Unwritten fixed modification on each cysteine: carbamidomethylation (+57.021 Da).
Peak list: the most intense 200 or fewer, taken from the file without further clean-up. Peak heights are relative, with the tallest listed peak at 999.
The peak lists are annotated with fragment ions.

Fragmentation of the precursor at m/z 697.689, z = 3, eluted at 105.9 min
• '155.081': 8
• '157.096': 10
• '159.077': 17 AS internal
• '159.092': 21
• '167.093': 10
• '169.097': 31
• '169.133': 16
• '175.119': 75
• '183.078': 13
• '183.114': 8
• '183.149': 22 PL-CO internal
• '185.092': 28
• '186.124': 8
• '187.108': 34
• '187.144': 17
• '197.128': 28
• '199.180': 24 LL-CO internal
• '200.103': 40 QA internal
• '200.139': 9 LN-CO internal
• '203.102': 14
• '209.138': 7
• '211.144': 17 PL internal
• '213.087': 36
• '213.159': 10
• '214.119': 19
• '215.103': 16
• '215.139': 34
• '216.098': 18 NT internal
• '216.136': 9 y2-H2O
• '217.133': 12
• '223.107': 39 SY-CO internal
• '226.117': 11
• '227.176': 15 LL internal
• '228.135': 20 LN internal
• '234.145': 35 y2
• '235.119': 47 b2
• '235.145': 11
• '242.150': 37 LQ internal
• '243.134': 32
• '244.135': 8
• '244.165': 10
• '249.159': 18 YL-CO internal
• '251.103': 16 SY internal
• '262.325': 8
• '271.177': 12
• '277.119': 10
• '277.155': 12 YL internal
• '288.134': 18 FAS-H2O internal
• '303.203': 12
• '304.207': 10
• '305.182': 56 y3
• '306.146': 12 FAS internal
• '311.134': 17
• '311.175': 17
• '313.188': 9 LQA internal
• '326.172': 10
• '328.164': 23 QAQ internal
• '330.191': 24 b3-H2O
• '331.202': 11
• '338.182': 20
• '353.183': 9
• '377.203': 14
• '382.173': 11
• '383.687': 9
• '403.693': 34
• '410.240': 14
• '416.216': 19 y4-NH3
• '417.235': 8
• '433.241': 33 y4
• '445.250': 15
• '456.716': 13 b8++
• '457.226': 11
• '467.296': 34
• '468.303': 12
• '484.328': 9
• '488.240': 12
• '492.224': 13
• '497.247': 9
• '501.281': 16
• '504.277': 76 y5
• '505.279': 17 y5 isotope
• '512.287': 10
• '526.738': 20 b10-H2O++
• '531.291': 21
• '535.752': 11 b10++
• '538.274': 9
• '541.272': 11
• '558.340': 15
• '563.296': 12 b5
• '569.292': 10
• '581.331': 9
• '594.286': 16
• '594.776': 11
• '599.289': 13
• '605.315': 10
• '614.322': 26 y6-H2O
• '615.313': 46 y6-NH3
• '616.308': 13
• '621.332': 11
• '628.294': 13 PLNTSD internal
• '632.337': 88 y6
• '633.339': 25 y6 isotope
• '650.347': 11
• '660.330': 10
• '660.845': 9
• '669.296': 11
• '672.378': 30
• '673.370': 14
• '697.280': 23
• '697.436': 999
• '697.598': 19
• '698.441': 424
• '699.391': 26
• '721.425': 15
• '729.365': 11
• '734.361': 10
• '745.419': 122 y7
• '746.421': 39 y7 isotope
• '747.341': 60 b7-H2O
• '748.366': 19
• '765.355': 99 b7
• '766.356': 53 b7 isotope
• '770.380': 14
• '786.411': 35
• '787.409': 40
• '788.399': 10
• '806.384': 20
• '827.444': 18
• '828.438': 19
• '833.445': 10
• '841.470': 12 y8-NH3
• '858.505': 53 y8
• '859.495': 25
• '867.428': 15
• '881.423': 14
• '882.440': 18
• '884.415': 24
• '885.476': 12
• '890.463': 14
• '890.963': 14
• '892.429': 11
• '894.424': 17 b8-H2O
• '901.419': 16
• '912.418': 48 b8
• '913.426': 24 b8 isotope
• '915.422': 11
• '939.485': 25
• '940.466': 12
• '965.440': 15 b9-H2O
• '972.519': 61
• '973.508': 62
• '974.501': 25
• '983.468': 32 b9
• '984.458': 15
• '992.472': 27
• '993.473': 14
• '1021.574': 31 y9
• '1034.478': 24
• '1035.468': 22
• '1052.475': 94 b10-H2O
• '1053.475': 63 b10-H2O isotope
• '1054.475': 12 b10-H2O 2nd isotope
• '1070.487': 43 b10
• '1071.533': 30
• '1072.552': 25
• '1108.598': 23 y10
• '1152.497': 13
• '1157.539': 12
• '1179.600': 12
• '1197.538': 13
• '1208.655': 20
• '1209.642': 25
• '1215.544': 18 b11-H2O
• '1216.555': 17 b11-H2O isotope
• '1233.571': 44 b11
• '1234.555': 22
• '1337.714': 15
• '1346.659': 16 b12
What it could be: {"HPLNTSDFASYLLQAQASK": 0.99}
Mods: none
Elemental formula: C93H143N25O30
Calculated monoisotopic mass: 2090.0433 Da
Intensity explained: 35%
Cleavages seen: 13 of 18
Protein match: ABC-type transporter, periplasmic component possible urea/short-chain amide ABC transporter up with Au (Rmet_1640, Q1LMV3)
Precursor neutral mass: 2090.045 Da
Order taken from the database: H1-P2, L3-T5, S6-D7, S18-K19

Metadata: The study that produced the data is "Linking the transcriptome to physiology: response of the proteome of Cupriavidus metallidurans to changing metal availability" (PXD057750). Sample origin: Cupriavidus metallidurans CH34. Sample conditions: medium: Tris-buffered mineral salt medium with sodium gluconate. Enzymatic digestion was performed using trypsin. The peptide ions were fragmented by HCD; the mass spectrometer was Orbitrap Exploris 480.